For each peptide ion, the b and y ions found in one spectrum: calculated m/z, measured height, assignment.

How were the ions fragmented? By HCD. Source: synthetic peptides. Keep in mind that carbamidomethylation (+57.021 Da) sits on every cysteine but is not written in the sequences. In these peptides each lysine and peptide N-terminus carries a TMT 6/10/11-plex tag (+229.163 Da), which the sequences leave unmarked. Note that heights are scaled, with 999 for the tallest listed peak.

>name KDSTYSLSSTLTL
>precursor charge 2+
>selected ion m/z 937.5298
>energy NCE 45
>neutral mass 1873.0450
# m/z (Th), INTENSITY, annotation
132.102, 60, y1
233.150, 140, y2
570.819, 999, b6++
587.428, 140, b1
627.361, 190, b7++
670.877, 130, b8++
702.455, 230, b2
714.393, 20, b9++
734.429, 30, y7
789.487, 90, b3
890.535, 130, b4
1053.598, 90, b5
1140.630, 100, b6
1253.714, 30, b7
$$$$

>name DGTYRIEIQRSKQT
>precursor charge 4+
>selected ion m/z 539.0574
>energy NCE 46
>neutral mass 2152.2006
# m/z (Th), INTENSITY, annotation
120.066, 110, y1
248.124, 20, y2
345.197, 410, b1
402.219, 280, b2
411.719, 420, b5++
424.761, 30, y5++
468.261, 120, b6++
487.939, 50, b10+++
488.790, 90, y6++
503.266, 879, b3
532.782, 999, b7++
545.333, 270, y7++
550.988, 30, y11+++
584.670, 40, y12+++
589.324, 290, b8++
603.678, 190, y13+++
605.382, 90, y3
609.854, 300, y8++
636.035, 40, b12+++
653.354, 190, b9++
666.396, 480, y9++
692.414, 180, y4
774.920, 120, b11++
1064.557, 40, b7
$$$$

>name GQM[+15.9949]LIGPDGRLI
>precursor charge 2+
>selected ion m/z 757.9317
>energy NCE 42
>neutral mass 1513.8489
# m/z (Th), INTENSITY, annotation
132.102, 20, y1
245.186, 80, y2
287.192, 200, b1
401.287, 30, y3
415.250, 310, b2
458.309, 999, y4
562.286, 100, b3
573.336, 10, y5
670.388, 100, y6
675.370, 80, b4
692.384, 20, b11++
727.410, 180, y7
788.454, 50, b5
840.494, 90, y8
845.475, 20, b6
953.578, 60, y9
$$$$

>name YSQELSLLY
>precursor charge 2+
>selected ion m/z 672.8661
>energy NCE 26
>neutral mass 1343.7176
# m/z (Th), INTENSITY, annotation
182.081, 120, y1
295.165, 260, y2
608.324, 60, b3
737.367, 280, b4
850.451, 200, b5
937.483, 609, b6
1050.567, 999, b7
1163.651, 80, b8
$$$$

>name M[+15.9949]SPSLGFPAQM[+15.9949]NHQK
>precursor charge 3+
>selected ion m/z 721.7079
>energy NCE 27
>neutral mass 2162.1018
# m/z (Th), INTENSITY, annotation
321.200, 250, y3++
376.276, 375, y1
377.206, 125, b1
378.222, 125, y4++
451.739, 250, y5++
464.238, 125, b2
504.334, 500, y2
515.769, 125, y6++
599.814, 999, y8++
641.393, 250, y3
755.436, 250, y4
818.428, 250, b6
894.424, 125, b14++
965.496, 375, b7
$$$$

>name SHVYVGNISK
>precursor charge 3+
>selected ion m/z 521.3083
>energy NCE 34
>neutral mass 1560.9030
# m/z (Th), INTENSITY, annotation
227.634, 70, b2++
277.168, 430, b3++
317.202, 40, b1
358.700, 519, b4++
376.276, 200, y1
408.234, 190, b5++
436.745, 200, b6++
454.261, 669, b2
463.308, 999, y2
493.766, 230, b7++
550.309, 70, b8++
553.330, 679, b3
576.392, 210, y3
690.435, 130, y4
716.393, 270, b4
747.456, 450, y5
815.461, 60, b5
846.525, 100, y6
872.483, 60, b6
986.526, 70, b7
$$$$

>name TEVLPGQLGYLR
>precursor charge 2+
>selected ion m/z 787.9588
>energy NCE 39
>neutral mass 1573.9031
# m/z (Th), INTENSITY, annotation
175.119, 450, y1
288.203, 70, y2
331.218, 260, b1
451.266, 30, y3
452.256, 20, y8++
460.260, 839, b2
508.288, 80, y4
558.332, 60, y10++
559.329, 799, b3
621.372, 60, y5
672.413, 999, b4
749.430, 20, y6
769.466, 10, b5
806.452, 60, y7
826.487, 80, b6
903.505, 769, y8
954.546, 170, b7
1016.589, 250, y9
1067.630, 40, b8
1115.657, 230, y10
1124.651, 100, b9
1244.700, 160, y11
1287.715, 40, b10
$$$$

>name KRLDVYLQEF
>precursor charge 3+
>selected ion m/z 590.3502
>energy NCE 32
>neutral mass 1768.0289
# m/z (Th), INTENSITY, annotation
166.086, 350, y1
295.129, 20, y2
486.324, 320, b4++
535.858, 130, b5++
617.390, 719, b6++
673.932, 999, b7++
737.961, 979, b8++
802.482, 410, b9++
1233.772, 20, b6
1346.856, 20, b7
$$$$

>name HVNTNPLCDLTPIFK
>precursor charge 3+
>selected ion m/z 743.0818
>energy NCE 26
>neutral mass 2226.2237
# m/z (Th), INTENSITY, annotation
367.244, 290, y4++
376.276, 80, y1
398.219, 90, b5++
417.768, 70, y5++
446.746, 110, b6++
466.298, 20, b2
503.288, 80, b7++
523.344, 190, y2
580.340, 10, b3
583.303, 80, b8++
636.428, 50, y3
640.816, 639, b9++
681.388, 20, b4
697.358, 170, b10++
716.907, 30, y10++
733.481, 999, y4
747.882, 270, b11++
795.431, 230, b5
834.529, 190, y5
947.613, 20, y6
1005.568, 90, b7
1062.640, 30, y7
1165.599, 10, b8
1222.670, 50, y8
1280.625, 30, b9
1393.710, 40, b10
1494.757, 70, b11
$$$$

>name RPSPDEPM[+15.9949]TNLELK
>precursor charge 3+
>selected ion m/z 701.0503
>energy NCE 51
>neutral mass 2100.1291
# m/z (Th), INTENSITY, annotation
193.639, 50, b1++
285.682, 70, b3++
334.208, 30, b4++
376.276, 420, y1
386.271, 260, b1
391.722, 999, b5++
456.243, 110, b6++
483.324, 20, b2
489.360, 290, y2
504.769, 150, b7++
570.356, 20, b3
618.402, 120, y3
667.409, 40, b4
731.486, 50, y4
766.397, 80, y11++
782.436, 420, b5
845.529, 30, y5
911.478, 70, b6
946.577, 10, y6
$$$$

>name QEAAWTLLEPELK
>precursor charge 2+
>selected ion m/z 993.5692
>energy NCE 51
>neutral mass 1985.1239
# m/z (Th), INTENSITY, annotation
358.229, 699, b1
376.276, 250, y1
487.271, 999, b2
489.360, 130, y2
558.308, 709, b3
618.402, 30, y3
629.346, 480, b4
715.455, 80, y4
815.425, 90, b5
916.473, 50, b6
$$$$

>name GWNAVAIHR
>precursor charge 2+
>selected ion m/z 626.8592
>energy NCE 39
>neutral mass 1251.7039
# m/z (Th), INTENSITY, annotation
175.119, 999, y1
287.192, 290, b1
312.178, 150, y2
425.262, 60, y3
473.271, 160, b2
496.299, 80, y4
587.314, 609, b3
595.367, 40, y5
658.351, 929, b4
666.405, 60, y6
757.419, 559, b5
780.448, 50, y7
828.457, 410, b6
941.541, 50, b7
966.527, 30, y8
$$$$

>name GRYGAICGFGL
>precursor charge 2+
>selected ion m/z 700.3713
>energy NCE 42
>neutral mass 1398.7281
# m/z (Th), INTENSITY, annotation
132.102, 659, y1
189.123, 935, y2
287.192, 149, b1
336.192, 149, y3
367.711, 638, b5++
424.253, 298, b6++
443.293, 234, b2
504.268, 914, b7++
532.779, 999, b8++
553.244, 64, y5
606.313, 234, b9++
634.824, 213, b10++
663.378, 170, b4
734.415, 446, b5
847.499, 234, b6
1007.529, 128, b7
1064.551, 340, b8
1113.551, 42, y10
1211.619, 21, b9
$$$$